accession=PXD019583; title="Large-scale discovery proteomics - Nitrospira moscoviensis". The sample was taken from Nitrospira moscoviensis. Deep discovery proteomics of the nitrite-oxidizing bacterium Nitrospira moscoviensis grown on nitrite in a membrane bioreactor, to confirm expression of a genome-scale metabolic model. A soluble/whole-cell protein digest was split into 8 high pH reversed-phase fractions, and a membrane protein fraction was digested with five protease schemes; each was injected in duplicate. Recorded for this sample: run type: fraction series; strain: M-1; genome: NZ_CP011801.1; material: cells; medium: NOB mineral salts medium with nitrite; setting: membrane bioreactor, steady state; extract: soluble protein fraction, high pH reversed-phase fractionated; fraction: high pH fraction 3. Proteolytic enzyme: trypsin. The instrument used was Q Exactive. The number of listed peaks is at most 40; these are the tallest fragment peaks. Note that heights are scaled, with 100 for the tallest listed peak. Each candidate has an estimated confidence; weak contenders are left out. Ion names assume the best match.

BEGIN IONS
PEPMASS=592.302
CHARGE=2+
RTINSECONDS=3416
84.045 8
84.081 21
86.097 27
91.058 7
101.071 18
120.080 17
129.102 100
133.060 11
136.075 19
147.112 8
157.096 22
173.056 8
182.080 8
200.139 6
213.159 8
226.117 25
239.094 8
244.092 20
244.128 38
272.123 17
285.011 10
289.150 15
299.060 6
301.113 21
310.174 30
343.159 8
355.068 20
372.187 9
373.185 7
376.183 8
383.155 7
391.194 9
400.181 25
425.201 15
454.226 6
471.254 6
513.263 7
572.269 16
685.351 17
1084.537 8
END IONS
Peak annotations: 84.045 Q-17 immonium, 84.081 K-17 immonium, 86.097 L/I immonium, 101.071 Q immonium, 120.080 F immonium, 129.102 a2, 136.075 Y immonium, 157.096 b2, 173.056 GD internal, 182.080 y1, 213.159 VL internal, 244.092 DQ internal, 244.128 a3, 272.123 b3, 301.113 GDQ internal, 310.174 y2, 343.159 DQV internal, 372.187 a4, 376.183 LFD internal, 383.155 b4-17, 391.194 FDK internal, 400.181 b4, 425.201 y3, 572.269 y4, 685.351 y5
Candidate: VGDQVLFDKY
Posterior probability: 99%
Molecular formula: C55H82N12O17
Theoretical neutral mass: 1182.5921 Da
Share of listed intensity explained: 77%
Bonds covered: 8 of 9
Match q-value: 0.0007
Protein match: Co-chaperonin GroES (groS, A0A0K2GAU8)
Position in protein: 64-73
Species: Nitrospira moscoviensis
Precursor neutral mass: 1182.589 Da
Termini: one end was not made by the enzyme
Residues whose order the peaks leave open: V1-G2